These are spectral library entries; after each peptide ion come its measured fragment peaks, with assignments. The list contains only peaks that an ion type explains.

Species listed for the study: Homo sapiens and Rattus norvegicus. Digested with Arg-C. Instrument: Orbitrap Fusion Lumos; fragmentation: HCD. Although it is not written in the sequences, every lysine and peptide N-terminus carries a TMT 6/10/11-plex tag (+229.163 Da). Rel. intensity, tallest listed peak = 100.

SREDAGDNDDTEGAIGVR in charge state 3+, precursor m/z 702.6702
pico 112.0864 intens. 7 Imm-R-NH3
pico 157.0983 intens. 6 int. GV
pico 158.0921 intens. 16 y1-NH3
pico 175.1183 intens. 48 y1
pico 230.1694 intens. 11 cleaved tag
pico 237.1523 intens. 8 b2++
pico 257.1616 intens. 7 y2-NH3
pico 301.6746 intens. 5 b3++
pico 314.1828 intens. 17 y3-NH3
pico 331.2112 intens. 20 y3
pico 359.1900 intens. 96 b4++
pico 427.2656 intens. 10 y4-NH3
pico 444.2951 intens. 8 y4
pico 456.2829 intens. 14 b2-NH3
pico 480.7351 intens. 100 b7++
pico 515.3278 intens. 8 y5
pico 537.7650 intens. 13 b8++
pico 572.3517 intens. 58 y6
pico 585.3302 intens. 9 b3-NH3
pico 586.7542 intens. 7 b9-NH3++
pico 595.2679 intens. 46 b9++
pico 644.2719 intens. 8 b10-NH3++
pico 652.7841 intens. 62 b10++
pico 683.3807 intens. 8 y7-H2O
pico 697.0037 intens. 23 p-NH3+++
pico 700.3486 intens. 39 b4-NH3
pico 717.3719 intens. 10 b4
pico 767.8205 intens. 11 b12++
pico 771.3936 intens. 9 b5-NH3
pico 796.3414 intens. 19 b13++
pico 802.4435 intens. 66 y8
pico 828.4113 intens. 12 b6-NH3
pico 831.8646 intens. 14 b14++
pico 917.4733 intens. 41 y9
pico 943.4484 intens. 11 b7-NH3
pico 960.4660 intens. 10 b7
pico 1032.4996 intens. 12 y10
pico 1129.5088 intens. 7 y11-NH3
pico 1146.5420 intens. 38 y11
pico 1389.6488 intens. 18 y14
Confidence: confident